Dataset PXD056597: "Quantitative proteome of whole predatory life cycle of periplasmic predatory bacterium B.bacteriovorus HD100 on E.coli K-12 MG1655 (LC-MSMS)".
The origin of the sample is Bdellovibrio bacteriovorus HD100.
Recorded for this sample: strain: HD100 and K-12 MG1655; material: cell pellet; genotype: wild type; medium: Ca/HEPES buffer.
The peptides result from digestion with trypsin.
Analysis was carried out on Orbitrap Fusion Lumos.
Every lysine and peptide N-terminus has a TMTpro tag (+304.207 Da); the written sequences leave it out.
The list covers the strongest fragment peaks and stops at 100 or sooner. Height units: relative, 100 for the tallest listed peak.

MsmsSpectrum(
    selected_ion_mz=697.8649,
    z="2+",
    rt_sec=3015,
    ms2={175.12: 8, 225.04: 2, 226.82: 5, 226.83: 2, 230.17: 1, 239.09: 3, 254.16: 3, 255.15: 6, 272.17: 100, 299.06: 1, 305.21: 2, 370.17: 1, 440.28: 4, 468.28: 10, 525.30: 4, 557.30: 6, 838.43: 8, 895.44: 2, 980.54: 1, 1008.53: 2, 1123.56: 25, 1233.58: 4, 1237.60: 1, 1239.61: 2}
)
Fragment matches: y1 +R = 175.12; y2 +P = 272.17; y5 +GLD = 557.30; b1 +Y = 468.28; b2 +G = 525.30; b5 +PTD = 838.43; b6 +G = 895.44; b7 +L = 1008.53; b8 +D = 1123.56; y2-18 = 254.16; y2-17 = 255.15; y3-17 = 370.17; a1 = 440.28; a7 = 980.54; whole tag = 305.21
Interpretation: YGPTDGLDPR
Confidence: almost certain, 99%
Molecular formula: C55[13C]7H96N14[15N]2O20; Monoisotopic mass: 1393.7162 Da; Mass error: -0.7 ppm; Matched intensity: 90%; Cleavages seen: 7 of 9; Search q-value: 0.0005; Protein: Putative UVB-resistance protein (Bd2486, Q6MKB8); Taxon: Bdellovibrio bacteriovorus; Measured neutral mass: 1393.715 Da; Residues the ladder does not order: P3-D5